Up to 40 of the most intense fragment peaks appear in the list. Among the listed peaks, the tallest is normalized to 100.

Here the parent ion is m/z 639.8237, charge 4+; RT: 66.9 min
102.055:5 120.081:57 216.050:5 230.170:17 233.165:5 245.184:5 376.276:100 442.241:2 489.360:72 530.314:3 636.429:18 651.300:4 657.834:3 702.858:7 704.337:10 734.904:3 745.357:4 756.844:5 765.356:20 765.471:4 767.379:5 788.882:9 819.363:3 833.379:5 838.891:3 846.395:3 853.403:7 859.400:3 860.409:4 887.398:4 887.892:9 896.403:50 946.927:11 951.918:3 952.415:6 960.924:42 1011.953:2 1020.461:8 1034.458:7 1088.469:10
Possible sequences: {"[TMT6plex]-DGDK[Succinyl]NNDGRIDFDEFLK[TMT6plex]": 0.85, "something unlisted": 0.15}
Modified residues: a TMT 6/10/11-plex tag on the N-terminus, succinylation on K4 and a TMT 6/10/11-plex tag on K17
Precursor error: +4.4 ppm
Explained intensity: 84%
Backbone bonds with an ion: 10 of 16
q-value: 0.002
Order not shown by the fragments: D1-K4, N6-D7, G8-R9, I10-D11
Annotated peaks:
102.055 5 imm(E)
120.081 57 imm(F)
216.050 5 unassigned
230.170 17 intact tag
233.165 5 unassigned
245.184 5 y2^2
376.276 100 y1
442.241 2 int. DGRI
489.360 72 y2
530.314 3 unassigned
636.429 18 y3
651.300 4 b9^2
657.834 3 unassigned
702.858 7 unassigned
704.337 10 unassigned
734.904 3 y10^2
745.357 4 b4
756.844 5 b11-NH3^2
765.356 20 b11^2
765.471 4 y4
767.379 5 unassigned
788.882 9 unassigned
819.363 3 unassigned
833.379 5 unassigned
838.891 3 b12^2
846.395 3 unassigned
853.403 7 unassigned
859.400 3 b5
860.409 4 unassigned
887.398 4 b13-H2O^2
887.892 9 b13-NH3^2
896.403 50 b13^2
946.927 11 unassigned
951.918 3 b14-H2O^2
952.415 6 b14-NH3^2
960.924 42 b14^2
1011.953 2 unassigned
1020.461 8 unassigned
1034.458 7 b15^2
1088.469 10 b7

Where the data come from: The analysed material came from Mus musculus. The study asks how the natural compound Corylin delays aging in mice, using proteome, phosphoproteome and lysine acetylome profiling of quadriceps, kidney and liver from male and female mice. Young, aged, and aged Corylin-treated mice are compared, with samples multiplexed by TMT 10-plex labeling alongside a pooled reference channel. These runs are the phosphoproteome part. Sample details: strain: C57BL/6J; material: quadriceps muscle; extract: TiO2 phosphopeptide enrichment (acetyl-lysine flow-through); sex: male; mixed groups: young, aged, aged + Corylin, pooled reference. Proteins were subjected to digestion with trypsin. MS used: Orbitrap Fusion Lumos.